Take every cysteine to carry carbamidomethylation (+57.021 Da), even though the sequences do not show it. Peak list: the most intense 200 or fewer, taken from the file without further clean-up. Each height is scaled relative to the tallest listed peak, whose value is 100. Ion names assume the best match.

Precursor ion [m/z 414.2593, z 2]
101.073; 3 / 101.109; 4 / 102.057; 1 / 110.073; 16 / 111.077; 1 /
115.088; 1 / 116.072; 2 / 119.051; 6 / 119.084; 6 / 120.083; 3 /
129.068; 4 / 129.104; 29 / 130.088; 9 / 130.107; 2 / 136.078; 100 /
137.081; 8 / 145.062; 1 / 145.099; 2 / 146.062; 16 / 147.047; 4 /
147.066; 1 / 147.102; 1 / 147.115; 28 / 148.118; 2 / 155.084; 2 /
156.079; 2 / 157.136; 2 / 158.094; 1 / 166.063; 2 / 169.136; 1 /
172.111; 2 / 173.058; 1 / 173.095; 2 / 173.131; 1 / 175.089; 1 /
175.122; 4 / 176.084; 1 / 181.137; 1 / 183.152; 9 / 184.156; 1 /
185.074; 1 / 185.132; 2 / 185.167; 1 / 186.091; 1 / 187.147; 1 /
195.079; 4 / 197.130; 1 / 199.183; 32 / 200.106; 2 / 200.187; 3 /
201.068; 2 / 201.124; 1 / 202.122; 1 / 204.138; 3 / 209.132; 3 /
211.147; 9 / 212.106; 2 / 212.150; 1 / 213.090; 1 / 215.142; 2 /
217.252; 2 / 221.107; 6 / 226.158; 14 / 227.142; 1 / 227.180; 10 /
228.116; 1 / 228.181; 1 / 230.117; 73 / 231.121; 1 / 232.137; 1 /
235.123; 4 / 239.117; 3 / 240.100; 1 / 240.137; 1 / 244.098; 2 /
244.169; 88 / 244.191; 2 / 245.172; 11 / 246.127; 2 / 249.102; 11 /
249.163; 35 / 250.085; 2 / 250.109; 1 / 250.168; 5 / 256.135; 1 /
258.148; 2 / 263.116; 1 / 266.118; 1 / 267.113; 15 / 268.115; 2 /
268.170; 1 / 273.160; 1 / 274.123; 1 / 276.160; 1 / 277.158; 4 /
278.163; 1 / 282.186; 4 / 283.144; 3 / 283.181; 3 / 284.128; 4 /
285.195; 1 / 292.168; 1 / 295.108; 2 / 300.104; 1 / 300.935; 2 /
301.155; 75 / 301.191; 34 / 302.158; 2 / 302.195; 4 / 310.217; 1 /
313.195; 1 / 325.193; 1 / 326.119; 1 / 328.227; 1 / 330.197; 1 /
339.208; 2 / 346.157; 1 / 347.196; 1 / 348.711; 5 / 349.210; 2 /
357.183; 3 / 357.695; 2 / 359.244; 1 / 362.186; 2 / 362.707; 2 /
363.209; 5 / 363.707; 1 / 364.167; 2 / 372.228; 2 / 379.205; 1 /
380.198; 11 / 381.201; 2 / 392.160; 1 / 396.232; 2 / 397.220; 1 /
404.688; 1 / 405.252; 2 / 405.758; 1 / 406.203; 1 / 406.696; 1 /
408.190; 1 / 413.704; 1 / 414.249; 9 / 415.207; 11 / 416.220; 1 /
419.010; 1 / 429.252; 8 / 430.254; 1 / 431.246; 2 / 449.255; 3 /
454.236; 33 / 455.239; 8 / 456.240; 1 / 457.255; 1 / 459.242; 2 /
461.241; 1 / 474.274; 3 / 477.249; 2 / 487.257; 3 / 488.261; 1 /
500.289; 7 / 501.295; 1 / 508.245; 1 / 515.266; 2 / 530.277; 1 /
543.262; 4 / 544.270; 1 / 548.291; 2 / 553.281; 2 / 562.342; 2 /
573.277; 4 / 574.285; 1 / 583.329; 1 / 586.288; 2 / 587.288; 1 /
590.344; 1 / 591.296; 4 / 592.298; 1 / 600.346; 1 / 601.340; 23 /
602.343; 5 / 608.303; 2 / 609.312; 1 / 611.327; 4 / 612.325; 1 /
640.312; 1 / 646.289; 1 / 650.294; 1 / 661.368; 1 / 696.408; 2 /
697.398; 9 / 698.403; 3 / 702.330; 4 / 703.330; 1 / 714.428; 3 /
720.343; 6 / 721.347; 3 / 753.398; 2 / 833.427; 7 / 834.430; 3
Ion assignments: 147.115 y1 +K; 204.138 y2 +G; 301.191 y3 +P; 372.228 y4 +A; 429.252 y5 +G; 500.289 y6 +A; 601.340 y7 +T; 714.428 y8 +L; 227.180 b2 +LL; 328.227 b3 +T; 129.104 y1-H2O; 130.088 y1-NH3; 283.181 y3-H2O; 583.329 y7-H2O; 292.168 y7-H2O(2+); 696.408 y8-H2O; 697.398 y8-NH3; 348.711 y8-H2O(2+); 310.217 b3-H2O; 199.183 a2; 405.252 prec-H2O(2+); 101.109 immonium K; 130.107 y1-H2O M+1; 148.118 y1 M+1; 200.187 a2 M+1; 228.181 b2 M+1; 302.195 y3 M+1; 349.210 y8-H2O(2+) M+1; 405.758 prec-H2O(2+) M+1; 430.254 y5 M+1; 501.295 y6 M+1; 602.343 y7 M+1; 698.403 y8-NH3 M+1
Sequences that fit:
  LLTAGAPGK - 99%
Modified residues: none
Molecular formula: C37H66N10O11
Theoretical neutral mass: 826.4913 Da
Bond coverage: 8 of 8
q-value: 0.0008
Source protein: ATP-dependent Clp protease proteolytic subunit (clpP, A0A1D2LGV8)
Residues: 103-111
Taxon: Brochothrix thermosphacta
Measured neutral mass: 826.504 Da
Specificity: one end was not made by the enzyme

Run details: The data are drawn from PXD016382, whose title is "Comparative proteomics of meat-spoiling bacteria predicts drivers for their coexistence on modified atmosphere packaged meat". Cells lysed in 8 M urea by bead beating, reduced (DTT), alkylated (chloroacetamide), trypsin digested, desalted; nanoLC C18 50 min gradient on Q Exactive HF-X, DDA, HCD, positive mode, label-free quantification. Sample details: material: bacterial cells; medium: meat simulation medium; time: exponential growth phase. The proteins underwent trypsin digestion. The fragmentation method was HCD, and the measurements were made on Q Exactive HF-X.